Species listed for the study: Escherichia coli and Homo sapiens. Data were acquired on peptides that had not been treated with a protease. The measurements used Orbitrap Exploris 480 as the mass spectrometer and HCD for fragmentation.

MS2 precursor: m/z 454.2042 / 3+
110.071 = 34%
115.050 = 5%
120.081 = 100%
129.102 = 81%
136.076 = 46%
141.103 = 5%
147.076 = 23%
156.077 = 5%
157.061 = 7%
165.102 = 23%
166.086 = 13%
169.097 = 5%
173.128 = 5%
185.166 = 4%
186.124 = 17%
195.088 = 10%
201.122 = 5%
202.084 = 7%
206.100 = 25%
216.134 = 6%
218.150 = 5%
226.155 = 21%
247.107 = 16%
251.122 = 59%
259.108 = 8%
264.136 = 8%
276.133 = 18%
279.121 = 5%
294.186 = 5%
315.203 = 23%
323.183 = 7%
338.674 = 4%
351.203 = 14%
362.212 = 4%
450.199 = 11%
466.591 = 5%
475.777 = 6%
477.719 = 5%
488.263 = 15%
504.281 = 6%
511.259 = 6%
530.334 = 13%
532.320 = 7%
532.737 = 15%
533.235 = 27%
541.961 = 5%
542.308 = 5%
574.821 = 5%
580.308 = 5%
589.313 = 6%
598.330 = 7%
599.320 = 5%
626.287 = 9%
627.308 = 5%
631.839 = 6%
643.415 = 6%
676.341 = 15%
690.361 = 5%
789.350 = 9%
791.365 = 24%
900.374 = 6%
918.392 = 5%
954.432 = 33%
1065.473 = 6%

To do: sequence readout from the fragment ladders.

The precursor m/z of 454.2042 at charge 3+ translates to a neutral mass of 1359.591 Da.

Stepping through the y ions from the C-terminus, beginning from water plus a proton (19.018):
y1 166.086: +147.068 = F
y2 294.186: +128.100 = K
y3 351.203: +57.017 = G
y4 488.263: +137.060 = H
y5 589.313: +101.050 = T
y6 676.341: +87.028 = S
y7 791.365: +115.024 = D
y8 954.432: +163.067 = Y
Final y -> MH+: 406.17 = a gap, not read here

From these steps alone: [406.17 Da]YDSTHGKF.

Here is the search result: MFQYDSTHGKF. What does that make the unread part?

MFQ accounts for the 406.17 gap (calc. 406.167).
The peptide's calculated mass is 1359.592 Da.

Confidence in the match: high
Peak labels:
immonium F 120.081
a2 251.122
immonium Y 136.076
immonium H 110.071
y8 954.432
y9-NH3²⁺ 533.235
y7 791.365
int. FQ 276.133
int. GK 186.124
y4 488.263
y6 676.341
y9-H2O²⁺ 532.737
y3 351.203
y1 166.086
int. HG 195.088
int. HGK 323.183
y5 589.313
y9-NH3 1065.473
b2 279.121
y8²⁺ 477.719
y2 294.186
y6²⁺ 338.674